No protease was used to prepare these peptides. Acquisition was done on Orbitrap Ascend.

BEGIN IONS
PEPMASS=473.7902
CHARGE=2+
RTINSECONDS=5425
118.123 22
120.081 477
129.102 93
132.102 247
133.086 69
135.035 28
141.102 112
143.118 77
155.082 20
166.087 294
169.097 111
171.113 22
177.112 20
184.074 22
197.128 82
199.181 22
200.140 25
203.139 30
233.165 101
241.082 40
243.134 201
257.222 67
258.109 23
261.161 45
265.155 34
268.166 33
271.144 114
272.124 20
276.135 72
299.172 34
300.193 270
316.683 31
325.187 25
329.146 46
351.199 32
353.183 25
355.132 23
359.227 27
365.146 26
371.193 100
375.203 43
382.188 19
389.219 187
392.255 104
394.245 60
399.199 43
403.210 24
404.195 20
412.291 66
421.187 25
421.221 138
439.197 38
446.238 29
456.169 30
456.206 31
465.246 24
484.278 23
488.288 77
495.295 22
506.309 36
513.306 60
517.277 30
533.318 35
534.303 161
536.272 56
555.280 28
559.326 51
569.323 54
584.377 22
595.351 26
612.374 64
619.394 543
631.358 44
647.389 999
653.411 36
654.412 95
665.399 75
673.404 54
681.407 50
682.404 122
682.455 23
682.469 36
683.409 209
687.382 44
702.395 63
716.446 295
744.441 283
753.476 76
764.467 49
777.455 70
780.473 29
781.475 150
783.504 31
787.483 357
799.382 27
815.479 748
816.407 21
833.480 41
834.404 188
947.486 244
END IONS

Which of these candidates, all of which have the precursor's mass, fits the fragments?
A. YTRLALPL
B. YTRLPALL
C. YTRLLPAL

Candidate C. Matched b and y ions by option: 7 for A, 9 for B and 11 for C.

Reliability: 0.99
Identified fragments: [(132.10, "y1"), (203.14, "y2"), (300.19, "y3"), (682.46, "y6"), (783.50, "y7"), (392.26, "y7++"), (421.22, "b3"), (534.30, "b4"), (647.39, "b5"), (744.44, "b6"), (815.48, "b7"), (403.21, "b3-H2O"), (404.20, "b3-NH3"), (517.28, "b4-NH3"), (506.31, "a4"), (619.39, "a5"), (716.45, "a6"), (787.48, "a7")]